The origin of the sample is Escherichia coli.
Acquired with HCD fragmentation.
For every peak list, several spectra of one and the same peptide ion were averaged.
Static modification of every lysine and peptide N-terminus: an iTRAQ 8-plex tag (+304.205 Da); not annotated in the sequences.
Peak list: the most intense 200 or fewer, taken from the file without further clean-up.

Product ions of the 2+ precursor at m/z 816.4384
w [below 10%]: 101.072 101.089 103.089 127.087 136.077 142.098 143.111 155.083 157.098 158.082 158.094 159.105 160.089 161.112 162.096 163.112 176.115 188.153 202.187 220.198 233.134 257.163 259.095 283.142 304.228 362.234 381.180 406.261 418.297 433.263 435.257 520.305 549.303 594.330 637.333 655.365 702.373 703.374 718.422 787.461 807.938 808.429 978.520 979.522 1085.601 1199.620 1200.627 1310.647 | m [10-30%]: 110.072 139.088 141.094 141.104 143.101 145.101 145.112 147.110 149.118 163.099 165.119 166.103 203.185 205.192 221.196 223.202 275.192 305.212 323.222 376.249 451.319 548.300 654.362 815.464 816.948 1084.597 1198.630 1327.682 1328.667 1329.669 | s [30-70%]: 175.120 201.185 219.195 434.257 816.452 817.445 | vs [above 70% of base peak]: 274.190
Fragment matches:
- y1 +R, 175.120
- y2 +V, 274.190
- y6, 654.362
- y10, 1084.597
- y11 +N, 1198.630
- b1 +E, 434.257
- b2 +N, 548.300
- b4 +PG, 702.373
- b6 +IY, 978.520
- y1-17, 158.094
- y2-17, 257.163
- y6-17, 637.333
- a1, 406.261
- a2, 520.305
- p-17(2+), 807.938
- p(2+), 816.452
- int(PPAD), 381.180
- imm. Y, 136.077
- cleaved tag, 305.212
- y2+i, 275.192
- b1+i, 435.257
- b2+i, 549.303
- y6+i, 655.365
- b4+i, 703.374
- p-17(2+)+i, 808.429
- p(2+)+i, 816.948
- p(2+)+2i, 817.445
- b6+i, 979.522
- y10+i, 1085.601
- y11+i, 1199.620
- y11+2i, 1200.627
Suggested sequence: ENPGIYPPADVR (very strong)
Protein: Putrescine-binding periplasmic protein PotF (potF, P31133) | Residues: 331-342 | Order not shown by the fragments: P3-G4, I5-Y6, P7-D10